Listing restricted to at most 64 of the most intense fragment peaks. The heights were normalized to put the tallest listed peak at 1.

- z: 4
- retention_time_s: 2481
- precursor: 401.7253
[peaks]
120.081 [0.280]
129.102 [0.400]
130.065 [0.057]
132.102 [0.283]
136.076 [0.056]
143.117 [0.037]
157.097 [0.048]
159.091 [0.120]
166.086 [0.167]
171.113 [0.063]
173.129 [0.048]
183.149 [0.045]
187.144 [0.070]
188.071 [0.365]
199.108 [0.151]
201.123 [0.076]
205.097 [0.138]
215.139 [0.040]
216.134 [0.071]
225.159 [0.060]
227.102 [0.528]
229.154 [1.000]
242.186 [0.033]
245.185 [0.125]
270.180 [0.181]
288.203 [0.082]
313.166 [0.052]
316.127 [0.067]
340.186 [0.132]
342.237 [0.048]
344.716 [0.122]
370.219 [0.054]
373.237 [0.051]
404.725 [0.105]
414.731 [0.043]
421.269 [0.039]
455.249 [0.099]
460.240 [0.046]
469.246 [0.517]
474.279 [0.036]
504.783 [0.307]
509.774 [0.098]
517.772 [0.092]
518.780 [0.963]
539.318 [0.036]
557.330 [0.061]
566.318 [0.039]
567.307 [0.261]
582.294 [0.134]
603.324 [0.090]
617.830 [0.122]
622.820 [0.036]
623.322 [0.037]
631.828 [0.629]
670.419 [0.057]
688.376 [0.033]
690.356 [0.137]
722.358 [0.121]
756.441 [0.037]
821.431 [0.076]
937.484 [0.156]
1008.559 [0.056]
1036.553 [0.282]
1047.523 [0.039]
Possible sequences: {"SKGHRIEEVPELPL": "99%"}
PTMs: none
Elemental formula: C71H118N20O22
Cleavages seen: 9 of 13
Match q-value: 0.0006
Protein: Large ribosomal subunit protein uL4 (RPL4, P36578)
Residues: 139-152
Protein's organism: Homo sapiens
Precursor neutral mass: 1602.872 Da
Peptide ends: one end was not made by the enzyme
Order taken from the database: S1-K2, G3-R5, I6-E7
Marked peaks: 229.154 = y2, 518.780 = b9 2+, 631.828 = b11 2+, 227.102 = PE internal, 469.246 = b8 2+, 132.102 = y1, 1036.553 = b9, 567.307 = b10 2+, 937.484 = b8, 199.108 = b2-NH3, 340.186 = PEL internal, 404.725 = b7 2+, 509.774 = b9-H2O 2+, 216.134 = b2, 1008.559 = a9, 313.166 = b8 3+, 342.237 = y3, 460.240 = b8-H2O 2+, 566.318 = b5, 623.322 = b11-H2O 2+ isotope, 622.820 = b11-H2O 2+, 688.376 = b12 2+

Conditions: Organism of origin: Homo sapiens. Anti-HA immunoprecipitation from HEK 293T cells; S-trap digestion with chymotrypsin, reduction and alkylation, Oasis HLB cleanup; nanoAcquity nanoLC on Q Exactive Plus, DDA Top10; Proteome Discoverer search for arginine methylation. The sample: strain: HEK 293T; extract: chymotrypsin digest. The digest was prepared with chymotrypsin. The fragments were produced by HCD.